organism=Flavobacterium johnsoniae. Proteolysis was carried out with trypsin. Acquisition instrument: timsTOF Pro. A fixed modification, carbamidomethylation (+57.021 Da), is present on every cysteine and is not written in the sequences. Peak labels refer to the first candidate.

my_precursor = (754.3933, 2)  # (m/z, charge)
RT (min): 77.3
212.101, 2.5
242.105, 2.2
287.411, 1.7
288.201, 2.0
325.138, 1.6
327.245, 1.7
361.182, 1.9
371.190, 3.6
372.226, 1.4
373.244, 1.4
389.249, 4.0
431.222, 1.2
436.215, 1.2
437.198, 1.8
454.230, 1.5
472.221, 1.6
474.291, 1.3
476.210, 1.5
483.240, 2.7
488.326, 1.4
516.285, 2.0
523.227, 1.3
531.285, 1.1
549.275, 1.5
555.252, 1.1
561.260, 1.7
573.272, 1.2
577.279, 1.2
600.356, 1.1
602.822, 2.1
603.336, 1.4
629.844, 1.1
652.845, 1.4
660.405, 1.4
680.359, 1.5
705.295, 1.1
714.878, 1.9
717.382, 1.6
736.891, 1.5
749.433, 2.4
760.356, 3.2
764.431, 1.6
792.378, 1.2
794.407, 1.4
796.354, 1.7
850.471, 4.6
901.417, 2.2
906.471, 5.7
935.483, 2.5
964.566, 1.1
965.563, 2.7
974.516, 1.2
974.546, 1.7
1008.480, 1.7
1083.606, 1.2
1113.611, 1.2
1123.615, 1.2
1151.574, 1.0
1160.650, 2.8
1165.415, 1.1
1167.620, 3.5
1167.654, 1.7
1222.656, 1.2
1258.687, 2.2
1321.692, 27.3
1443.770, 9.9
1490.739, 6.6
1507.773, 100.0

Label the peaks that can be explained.
288.201 is y2, 372.226 is y3-17, 389.249 is y3, 488.326 is y4, 652.845 is y12-17^2, 749.433 is y6, 850.471 is y7, 1167.620 is y10, 1321.692 is y12, 1507.773 is precursor

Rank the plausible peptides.
WPGGM(ox)LTNFVTIR
Estimated confidence: almost certain, 99%
Lower-ranked matches: none found

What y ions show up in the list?
y2, y3, y4, y6, y7, y10 and y12.

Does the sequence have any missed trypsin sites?
No, none.